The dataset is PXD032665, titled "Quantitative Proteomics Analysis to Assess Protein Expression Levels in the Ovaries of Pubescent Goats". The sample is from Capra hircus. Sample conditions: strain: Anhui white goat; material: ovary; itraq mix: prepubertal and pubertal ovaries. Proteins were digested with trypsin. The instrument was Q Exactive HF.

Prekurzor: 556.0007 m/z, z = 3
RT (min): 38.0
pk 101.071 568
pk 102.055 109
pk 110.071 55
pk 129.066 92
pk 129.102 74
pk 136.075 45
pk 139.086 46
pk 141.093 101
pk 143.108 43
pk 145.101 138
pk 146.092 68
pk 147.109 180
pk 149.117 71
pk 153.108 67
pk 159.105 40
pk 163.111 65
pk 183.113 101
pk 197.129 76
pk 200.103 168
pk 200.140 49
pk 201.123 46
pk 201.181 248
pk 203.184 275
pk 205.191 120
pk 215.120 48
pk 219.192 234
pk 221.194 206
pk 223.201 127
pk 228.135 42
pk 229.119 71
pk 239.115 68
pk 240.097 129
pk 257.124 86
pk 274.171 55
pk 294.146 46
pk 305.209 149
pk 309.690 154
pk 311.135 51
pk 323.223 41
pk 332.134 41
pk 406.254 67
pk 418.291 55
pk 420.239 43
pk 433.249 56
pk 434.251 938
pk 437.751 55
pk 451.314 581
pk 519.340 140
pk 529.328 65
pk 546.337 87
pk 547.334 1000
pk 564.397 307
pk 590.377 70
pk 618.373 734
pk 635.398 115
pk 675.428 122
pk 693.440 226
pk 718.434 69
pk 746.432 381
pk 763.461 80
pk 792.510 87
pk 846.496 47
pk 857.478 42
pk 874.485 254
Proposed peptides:
- [iTRAQ8plex]-ELAQQVELK[iTRAQ8plex]: 0.99
Formula: C60[13C]14H128N18[15N]2O22; Error: -7.2 ppm; Intensity explained: 62%; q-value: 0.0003; Precursor neutral mass: 1664.980 Da
Annotation: 451.31 [y1], 564.40 [y2], 693.44 [y3], 792.51 [y4], 434.25 [b1], 547.33 [b2], 618.37 [b3], 746.43 [b4], 874.49 [b5], 675.43 [y3-H2O], 529.33 [b2-H2O], 406.25 [a1], 519.34 [a2], 590.38 [a3], 718.43 [a4], 846.50 [a5], 200.10 [internal AQ], 257.12 [internal QQ], 101.07 [Imm-Q], 102.06 [Imm-E], 305.21 [tag ion]